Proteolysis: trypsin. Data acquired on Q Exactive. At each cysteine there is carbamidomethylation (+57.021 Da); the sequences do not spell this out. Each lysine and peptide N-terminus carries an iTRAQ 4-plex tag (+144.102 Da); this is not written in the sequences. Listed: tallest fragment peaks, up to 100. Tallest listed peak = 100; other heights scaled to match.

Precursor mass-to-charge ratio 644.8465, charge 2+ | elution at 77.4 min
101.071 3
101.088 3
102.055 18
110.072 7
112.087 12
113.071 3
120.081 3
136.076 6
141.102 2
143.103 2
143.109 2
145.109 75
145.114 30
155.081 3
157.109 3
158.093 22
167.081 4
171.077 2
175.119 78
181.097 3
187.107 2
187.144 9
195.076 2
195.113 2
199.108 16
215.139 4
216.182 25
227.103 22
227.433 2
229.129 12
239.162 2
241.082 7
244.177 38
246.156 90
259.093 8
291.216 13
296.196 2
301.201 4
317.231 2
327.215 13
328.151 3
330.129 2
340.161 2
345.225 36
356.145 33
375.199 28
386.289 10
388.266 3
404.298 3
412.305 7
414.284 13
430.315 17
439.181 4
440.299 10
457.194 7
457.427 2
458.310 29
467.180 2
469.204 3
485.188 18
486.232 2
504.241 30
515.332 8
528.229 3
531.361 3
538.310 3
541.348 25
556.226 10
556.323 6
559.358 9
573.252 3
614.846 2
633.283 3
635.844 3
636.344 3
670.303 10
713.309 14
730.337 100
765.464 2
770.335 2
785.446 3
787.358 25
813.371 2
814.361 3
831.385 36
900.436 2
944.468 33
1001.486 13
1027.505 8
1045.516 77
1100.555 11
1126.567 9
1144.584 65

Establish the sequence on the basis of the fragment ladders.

Converting the precursor at m/z 644.8465 (2+) to neutral mass gives 1287.678 Da.

y series, C-terminal end first, starting from the mass of water plus a proton (19.018):
y1 175.119: +156.101 = R
y2 246.156: +71.037 = A
y3 375.199: +129.043 = E
y4 504.241: +129.042 = E
y5 633.283: +129.042 = E
y6 730.337: +97.054 = P
y7 831.385: +101.048 = T
y8 944.468: +113.083 = L/I
y9 1045.516: +101.048 = T
From the last y ion to the whole peptide (MH+): 243.17 = V with the terminal +144.10

With a proton (1.007) as the starting point, the b ladder from the N-terminus reads:
b1 244.177: +243.170 = V with the terminal +144.10
b2 345.225: +101.048 = T
b3 458.310: +113.085 = L/I
b4 559.358: +101.048 = T
b6 785.446: +226.088 = tentatively E + P, order unknown

Match = VTLTPEEEAR, mass (calc.) = 1287.679 Da. Caveat: nothing in these steps tells L from I.

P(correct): 99%
Explained peaks: 730.337 y(6) | 246.156 y(2) | 175.119 y(1) | 1045.516 y(9) | 145.109 intact tag | 244.177 b(1) | 345.225 b(2) | 831.385 y(7) | 944.468 y(8) | 356.145 internal-PEE | 504.241 y(4) | 458.310 b(3) | 375.199 y(3) | 216.182 a(1) | 541.348 b(4)-H2O | 227.103 internal-PE | 158.093 y(1)-NH3 | 102.055 Imm-E | 485.188 internal-PEEE | 430.315 a(3) | 199.108 internal-TP | 713.309 y(6)-NH3 | 327.215 b(2)-H2O | 229.129 y(2)-NH3 | 112.087 Imm-R-NH3 | 440.299 b(3)-H2O | 556.226 internal-PEEEA | 187.144 internal-TL-CO | 559.358 b(4) | 1027.505 y(9)-H2O | 259.093 internal-EE | 241.082 internal-EE-H2O | 457.194 internal-TPEE | 215.139 internal-TL | 157.109 y(1)-H2O | 328.151 internal-TPE | 633.283 y(5) | 814.361 y(7)-NH3 | 636.344 parent-H2O++ iso1 | 531.361 a(4) | 181.097 internal-TP-H2O | 785.446 b(6) | 635.844 parent-H2O++ | 330.129 internal-EEA | 813.371 y(7)-H2O | 486.232 y(4)-H2O | 317.231 a(2)